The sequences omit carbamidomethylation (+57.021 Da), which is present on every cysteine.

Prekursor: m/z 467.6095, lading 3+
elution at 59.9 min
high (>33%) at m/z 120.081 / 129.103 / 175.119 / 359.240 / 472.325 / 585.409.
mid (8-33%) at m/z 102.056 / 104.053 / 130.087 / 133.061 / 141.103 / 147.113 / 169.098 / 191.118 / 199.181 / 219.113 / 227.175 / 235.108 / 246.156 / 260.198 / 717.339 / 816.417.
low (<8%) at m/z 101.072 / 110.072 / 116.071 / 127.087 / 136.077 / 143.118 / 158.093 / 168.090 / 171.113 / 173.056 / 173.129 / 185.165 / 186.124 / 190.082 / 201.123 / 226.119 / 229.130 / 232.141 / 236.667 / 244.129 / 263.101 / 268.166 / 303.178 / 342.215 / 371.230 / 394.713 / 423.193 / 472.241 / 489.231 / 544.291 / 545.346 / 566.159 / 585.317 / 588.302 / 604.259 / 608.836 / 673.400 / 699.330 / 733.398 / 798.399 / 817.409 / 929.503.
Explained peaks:
- y1, 175.119
- y2, 246.156
- y3, 359.240
- y4, 472.325
- y4 2+, 236.667
- y5, 585.409
- b4, 472.241
- b7, 717.339
- b8, 816.417
- b9, 929.503
- y1-NH3, 158.093
- y2-NH3, 229.130
- y3-NH3, 342.215
- b7-H2O, 699.330
- b8-H2O, 798.399
- a2, 201.123
- int(LL-CO), 199.181
- int(LL), 227.175
- int(DK), 244.129
Possible sequences:
1) LDKDTSGVLLLAR, 99%
Chemical formula: C61H109N17O20
Monoisotopic mass: 1399.8035 Da
Intensity explained: 49%
Cleavages seen: 7 of 12
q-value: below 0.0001
Source protein: Pseudouridine synthase (Pden_0790, A1B058)
Residues: 143-155
Measured neutral mass: 1399.807 Da
Residues whose order the peaks leave open: L1-D4, T5-G7

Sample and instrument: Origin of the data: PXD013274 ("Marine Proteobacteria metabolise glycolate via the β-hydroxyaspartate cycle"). The sample is from Paracoccus denitrificans PD1222. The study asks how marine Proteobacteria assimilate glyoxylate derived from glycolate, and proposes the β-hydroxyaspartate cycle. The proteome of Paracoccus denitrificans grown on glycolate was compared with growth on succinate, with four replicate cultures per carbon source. Sample details: strain: PD1222; material: cells; time: mid-exponential phase; extract: SDS lysate, tryptic peptides (SP3). The peptides come from proteins digested with trypsin. MS/MS acquired on Q Exactive.